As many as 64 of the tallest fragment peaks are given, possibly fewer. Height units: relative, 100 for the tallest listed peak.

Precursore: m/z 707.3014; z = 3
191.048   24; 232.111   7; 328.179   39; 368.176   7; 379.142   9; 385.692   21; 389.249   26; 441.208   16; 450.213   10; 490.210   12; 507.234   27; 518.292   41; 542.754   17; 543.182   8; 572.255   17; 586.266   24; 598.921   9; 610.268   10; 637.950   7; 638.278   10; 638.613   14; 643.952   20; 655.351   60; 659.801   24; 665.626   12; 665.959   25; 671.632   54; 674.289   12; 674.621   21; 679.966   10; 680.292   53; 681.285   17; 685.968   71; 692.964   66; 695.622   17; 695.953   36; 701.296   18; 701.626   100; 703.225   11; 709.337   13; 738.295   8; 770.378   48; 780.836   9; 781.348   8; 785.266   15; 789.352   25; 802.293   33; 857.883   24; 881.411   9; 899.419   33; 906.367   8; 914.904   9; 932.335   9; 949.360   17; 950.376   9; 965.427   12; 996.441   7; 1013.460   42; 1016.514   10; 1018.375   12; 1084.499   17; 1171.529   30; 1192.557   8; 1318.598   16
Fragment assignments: y_3+ at 389.249; y_4+ at 518.292; y_5+ at 655.351; y_5++ at 328.179; y_6+ at 770.378; y_6++ at 385.692; y_7+ at 899.419; y_7++ at 450.213; y_8+ at 1013.460; y_8++ at 507.234; y_9+ at 1084.499; y_9++ at 542.754; y_10+ at 1171.529; y_10++ at 586.266; y_11+ at 1318.598; y_11++ at 659.801; y_12++ at 709.337; y_13++ at 789.352; y_14++ at 857.883; y_14+++ at 572.255; y_15++ at 914.904; y_15+++ at 610.268; y_16++ at 965.427; y_16+++ at 643.952; b_1+ at 191.048; b_5+ at 703.225; b_6+ at 802.293; b_7+ at 949.360; y_7-H2O+ at 881.411; y_7-H2O++ at 441.208; y_8-NH3+ at 996.441; y_13-NH3++ at 780.836; b_6-CH4SO+ at 738.295; b_6-NH3+ at 785.266; b_7-NH3+ at 932.335; b_8-H2O+ at 1018.375; parent-CH4SO+++ at 685.968; parent-H2O+++ at 701.296; parent-NH3+++ at 701.626
Suggested sequence: (carb)-M(ox)TNHC(cam)VFSANEDHETIR (prob. 99%)
PTMs: carbamylation on the N-terminus, oxidation on M1 and carbamidomethylation on C5 | Calculated mass: 2118.8847 Da | Backbone bonds with an ion: 14 of 16 | Source protein: eIF5-mimic protein 1 (BZW2, Q9Y6E2) | Observed mass: 2118.882 Da

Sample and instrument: Taxon: Homo sapiens. Experimental condition: strain: BT-474; material: cultured breast cancer cells; extract: full proteome, hydrophilic strong anion exchange fractionation; fraction: 14. For digestion, trypsin was used. Fragmentation used: HCD.